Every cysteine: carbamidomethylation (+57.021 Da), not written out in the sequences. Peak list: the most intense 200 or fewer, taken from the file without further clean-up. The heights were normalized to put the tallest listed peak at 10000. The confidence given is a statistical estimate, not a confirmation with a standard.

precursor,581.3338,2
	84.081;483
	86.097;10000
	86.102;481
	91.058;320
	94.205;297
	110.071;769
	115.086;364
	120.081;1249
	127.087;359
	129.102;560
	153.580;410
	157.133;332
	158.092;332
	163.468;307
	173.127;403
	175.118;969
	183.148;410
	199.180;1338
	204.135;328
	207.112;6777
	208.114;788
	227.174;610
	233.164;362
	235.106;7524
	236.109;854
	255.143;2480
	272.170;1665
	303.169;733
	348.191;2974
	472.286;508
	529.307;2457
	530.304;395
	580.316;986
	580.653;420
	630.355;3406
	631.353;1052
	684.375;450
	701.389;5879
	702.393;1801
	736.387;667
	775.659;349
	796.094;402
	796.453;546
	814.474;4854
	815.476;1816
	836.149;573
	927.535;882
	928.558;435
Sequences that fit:
1. SFILATGSIPR (prob. 99%)
PTMs: none
Elemental formula: C53H88N14O15
Theoretical neutral mass: 1160.6554 Da
Matched intensity: 82%
Backbone bonds with an ion: 8 of 10
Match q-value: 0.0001
Source protein: Dihydrolipoyl dehydrogenase (lpd, A0A0K2GJQ9)
Protein positions: 127-137
Protein's organism: Nitrospira moscoviensis
Observed mass: 1160.653 Da
Order taken from the database: S1-F2, S8-I9
Fragment annotation:
y1 175.118
y2 272.170
y4 472.286
y5 529.307
y6 630.355
y7 701.389
y8 814.474
b2 235.106
b3 348.191
y1-NH3 158.092
y2-NH3 255.143
a2 207.112
internal-IL-CO 199.180
internal-IL 227.174
imm L/I 86.097
imm F 120.081
a2 13C 208.114
b2 13C 236.109
y6 13C 631.353
y7 13C 702.393
y8 13C 815.476

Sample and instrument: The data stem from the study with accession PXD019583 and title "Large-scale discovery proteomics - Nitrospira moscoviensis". Sample origin: Nitrospira moscoviensis. Sample details: run type: fraction series; strain: M-1; genome: NZ_CP011801.1; material: cells; medium: NOB mineral salts medium with nitrite; setting: membrane bioreactor, steady state; extract: soluble protein fraction, high pH reversed-phase fractionated; fraction: high pH fraction 7. The enzyme used for digestion was trypsin. Measurements were performed with Q Exactive as the instrument.